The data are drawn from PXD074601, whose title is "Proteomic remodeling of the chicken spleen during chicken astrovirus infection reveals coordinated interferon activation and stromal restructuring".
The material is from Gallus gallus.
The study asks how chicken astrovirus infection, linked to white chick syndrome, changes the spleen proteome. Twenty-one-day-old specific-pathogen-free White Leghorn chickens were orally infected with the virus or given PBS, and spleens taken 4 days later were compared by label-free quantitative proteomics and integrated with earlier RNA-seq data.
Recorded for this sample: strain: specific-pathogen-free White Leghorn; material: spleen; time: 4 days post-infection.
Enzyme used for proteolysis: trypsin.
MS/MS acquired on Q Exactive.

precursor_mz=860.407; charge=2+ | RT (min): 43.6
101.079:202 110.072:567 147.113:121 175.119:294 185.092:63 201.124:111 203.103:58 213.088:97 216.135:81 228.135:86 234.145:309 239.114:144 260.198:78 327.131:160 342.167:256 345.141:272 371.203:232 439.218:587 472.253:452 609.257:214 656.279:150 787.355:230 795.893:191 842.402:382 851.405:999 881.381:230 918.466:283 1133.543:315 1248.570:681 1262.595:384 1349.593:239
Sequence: ETNIESQPIVDTHSK and a sodium ion in place of a proton (+21.982 Da), position not fixed by the fragments
Posterior probability: 90%
Observed mass: 1718.799 Da
Marked peaks:
101.079 202 none
110.072 567 imm(H)
147.113 121 y1
175.119 294 none
185.092 63 none
201.124 111 none
203.103 58 a2
213.088 97 b2-H2O
216.135 81 y2-H2O
228.135 86 int. NI
234.145 309 y2
239.114 144 int. TH
260.198 78 none
327.131 160 b3-H2O
342.167 256 none
345.141 272 b3
371.203 232 y3
439.218 587 none
472.253 452 y4
609.257 214 y5
656.279 150 b6-H2O
787.355 230 b14²⁺
795.893 191 y14²⁺
842.402 382 none
851.405 999 precursor-H2O²⁺
881.381 230 none
918.466 283 y8
1133.543 315 y10
1248.570 681 b11
1262.595 384 y11
1349.593 239 b12